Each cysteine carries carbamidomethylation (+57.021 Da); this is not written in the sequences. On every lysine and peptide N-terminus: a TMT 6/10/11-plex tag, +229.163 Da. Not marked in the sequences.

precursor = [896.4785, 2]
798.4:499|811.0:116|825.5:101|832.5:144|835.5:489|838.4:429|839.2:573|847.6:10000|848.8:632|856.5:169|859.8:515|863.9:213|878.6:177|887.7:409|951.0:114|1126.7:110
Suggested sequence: NERHS[Phospho]PVSSLK (55%)
Measured neutral mass: 1790.942 Da
Peaks accounted for:
798.4:499 = ?|811.0:116 = ?|825.5:101 = ?|832.5:144 = ?|835.5:489 = b(5)-H3PO4|838.4:429 = ?|839.2:573 = ?|847.6:10000 = precursor-H3PO4++|848.8:632 = ?|856.5:169 = ?|859.8:515 = ?|863.9:213 = ?|878.6:177 = ?|887.7:409 = precursor-H2O++|951.0:114 = ?|1126.7:110 = ?

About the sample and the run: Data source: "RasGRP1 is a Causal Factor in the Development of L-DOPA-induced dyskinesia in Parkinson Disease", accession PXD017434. Sampled organism(s): Mus musculus. Experimental condition: material: striatum; treatment: L-DOPA; extract: phosphopeptide enrichment (Fe-NTA). Enzymatic digestion was performed using trypsin. Setup: Orbitrap Fusion, CID. The fragment scans are low resolution (about ±0.5 m/z).